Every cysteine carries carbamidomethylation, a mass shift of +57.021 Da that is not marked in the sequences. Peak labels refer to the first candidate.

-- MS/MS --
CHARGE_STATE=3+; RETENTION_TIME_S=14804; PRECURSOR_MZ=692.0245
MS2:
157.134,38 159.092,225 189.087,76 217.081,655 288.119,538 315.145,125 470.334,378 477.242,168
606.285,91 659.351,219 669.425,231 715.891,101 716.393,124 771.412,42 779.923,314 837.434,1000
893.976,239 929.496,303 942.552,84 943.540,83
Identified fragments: 659.35: y11^2+; 715.89: y12^2+; 779.92: y13^2+; 837.43: y14^2+; 893.98: y15^2+; 929.50: y16^2+; 217.08: b2; 288.12: b3; 771.41: y13-NH3^2+; 189.09: a2; 716.39: y12^2+ 13C
Match: TDAIDQLLINALMEDSRR
Match confidence: 75%
Close rivals: TDAIDQLLLNALMEDSRR (confidence 15%)
Measured neutral mass: 2073.052 Da

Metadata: The analysed material came from Pseudomonas putida KT2440. Sample details: strain: PaW85 (KT2440 isogenic); material: whole cells; genotype: wild type; medium: M9 glucose + casamino acids; time: mid-log phase. Protein digestion was performed with trypsin. Instrument of acquisition: LTQ Orbitrap XL.